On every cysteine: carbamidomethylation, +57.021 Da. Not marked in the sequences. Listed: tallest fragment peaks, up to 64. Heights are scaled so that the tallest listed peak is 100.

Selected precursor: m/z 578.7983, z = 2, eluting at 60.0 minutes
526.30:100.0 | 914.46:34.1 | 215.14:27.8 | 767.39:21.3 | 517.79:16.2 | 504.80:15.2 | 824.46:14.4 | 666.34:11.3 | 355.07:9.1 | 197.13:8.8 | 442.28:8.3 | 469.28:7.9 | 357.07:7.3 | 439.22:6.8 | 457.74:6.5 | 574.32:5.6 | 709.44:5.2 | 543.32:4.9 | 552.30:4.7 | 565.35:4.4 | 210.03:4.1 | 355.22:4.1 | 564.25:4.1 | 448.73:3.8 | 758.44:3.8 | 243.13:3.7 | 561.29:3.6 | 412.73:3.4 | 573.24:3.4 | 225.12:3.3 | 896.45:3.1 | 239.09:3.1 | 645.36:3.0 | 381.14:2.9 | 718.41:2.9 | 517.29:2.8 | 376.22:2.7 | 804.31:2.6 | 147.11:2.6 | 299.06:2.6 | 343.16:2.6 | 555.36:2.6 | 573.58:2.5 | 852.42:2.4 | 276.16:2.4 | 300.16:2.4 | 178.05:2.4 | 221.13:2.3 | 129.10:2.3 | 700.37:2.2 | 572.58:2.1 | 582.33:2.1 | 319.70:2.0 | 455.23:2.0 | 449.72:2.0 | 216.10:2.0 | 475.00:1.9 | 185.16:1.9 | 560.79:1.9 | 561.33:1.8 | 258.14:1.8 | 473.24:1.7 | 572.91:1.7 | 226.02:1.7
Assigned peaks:
  129.10 y1-H2O
  147.11 y1
  215.14 a2
  225.12 b2-H2O
  243.13 b2
  258.14 y2-H2O
  276.16 y2
  439.22 y3
  448.73 y7-H2O++
  457.74 y7++
  473.24 b4-H2O
  552.30 y4
  666.34 y5
  700.37 b6-H2O
  767.39 y6
  896.45 y7-H2O
  914.46 y7
Candidate: EIFTNLYEK - secure
Molecular formula: C54H81N11O17 | Calculated mass: 1155.5812 Da | Mass error: +0.7 ppm

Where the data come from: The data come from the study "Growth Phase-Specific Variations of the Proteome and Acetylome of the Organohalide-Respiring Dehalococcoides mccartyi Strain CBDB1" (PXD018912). Species sampled: Dehalococcoides mccartyi CBDB1. Recorded for this sample: strain: CBDB1; material: cells; medium: carbonate-buffered synthetic medium with acetate, hydrogen and 1,2,3-trichlorobenzene. Proteolysis was carried out with trypsin.